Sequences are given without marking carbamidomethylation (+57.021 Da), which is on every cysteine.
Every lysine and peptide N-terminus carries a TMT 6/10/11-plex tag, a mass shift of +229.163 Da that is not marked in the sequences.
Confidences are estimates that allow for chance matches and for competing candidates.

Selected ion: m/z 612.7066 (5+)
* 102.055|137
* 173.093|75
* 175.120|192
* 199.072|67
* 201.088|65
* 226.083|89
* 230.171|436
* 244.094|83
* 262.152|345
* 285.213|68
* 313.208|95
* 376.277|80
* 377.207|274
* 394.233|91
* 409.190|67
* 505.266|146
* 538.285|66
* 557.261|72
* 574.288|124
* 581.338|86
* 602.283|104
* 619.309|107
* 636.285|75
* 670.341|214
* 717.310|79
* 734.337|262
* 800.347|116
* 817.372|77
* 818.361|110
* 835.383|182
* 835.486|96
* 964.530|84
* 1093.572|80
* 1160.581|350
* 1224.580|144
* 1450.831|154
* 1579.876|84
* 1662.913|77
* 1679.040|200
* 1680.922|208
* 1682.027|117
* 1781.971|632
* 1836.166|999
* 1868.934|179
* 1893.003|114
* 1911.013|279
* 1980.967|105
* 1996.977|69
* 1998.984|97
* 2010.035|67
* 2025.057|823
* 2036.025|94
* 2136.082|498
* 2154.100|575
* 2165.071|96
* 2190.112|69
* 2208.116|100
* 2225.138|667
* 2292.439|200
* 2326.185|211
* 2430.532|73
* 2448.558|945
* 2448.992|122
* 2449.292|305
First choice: M[+15.9949]QNDTAENETTEKEEKSESR (0.99)
Elemental formula: C115[13C]12H210N31[15N]3O50S
Calculated monoisotopic mass: 3058.4969 Da
Precursor mass error: -0.1 ppm
Bond coverage: 17 of 19
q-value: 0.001
Protein match: Caldesmon (CALD1, Q05682)
Protein positions: 137-156
Organism: Homo sapiens
Precursor neutral mass: 3058.497 Da
Stretches of unproven order: K16-E18
Explained peaks: 2025.057 -> y13 | 2225.138 -> y15 | 1781.971 -> y11 | 2154.100 -> y14 | 2136.082 -> y14-18 | 230.171 -> cleaved tag | 262.152 -> y2 | 1911.013 -> y12 | 377.207 -> b1 | 734.337 -> b4 | 670.341 -> b4-64 | 2326.185 -> y16 | 1680.922 -> y10 | 175.120 -> y1 | 835.383 -> b5 | 1450.831 -> y8 | 505.266 -> b2 | 102.055 -> immonium E | 1893.003 -> y12-18 | 818.361 -> b5-17 | 619.309 -> b3 | 602.283 -> b3-17 | 2208.116 -> y15-17 | 835.486 -> y5 | 226.083 -> EN-18 internal | 1579.876 -> y9 | 964.530 -> y6 | 244.094 -> EN internal | 1093.572 -> y7 | 717.310 -> b4-17 | 1662.913 -> y10-18 | 817.372 -> b5-18 | 173.093 -> TA internal | 538.285 -> y7-18(2+) | 201.088 -> AE internal

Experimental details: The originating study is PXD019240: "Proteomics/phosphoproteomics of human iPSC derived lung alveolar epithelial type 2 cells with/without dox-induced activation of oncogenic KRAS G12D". The sample was obtained from Homo sapiens. The sample: strain: iPSC line with NKX2-1 GFP and SFTPC tdTomato reporters; material: iPSC-derived alveolar epithelial type 2 cells; genotype: doxycycline-inducible KRAS G12D in AAVS1; extract: whole proteome; tmt mix: doxycycline vs vehicle. The digesting enzyme was trypsin. The peptides were measured on Q Exactive HF-X. Note that fragments of known charge are reported as if singly charged.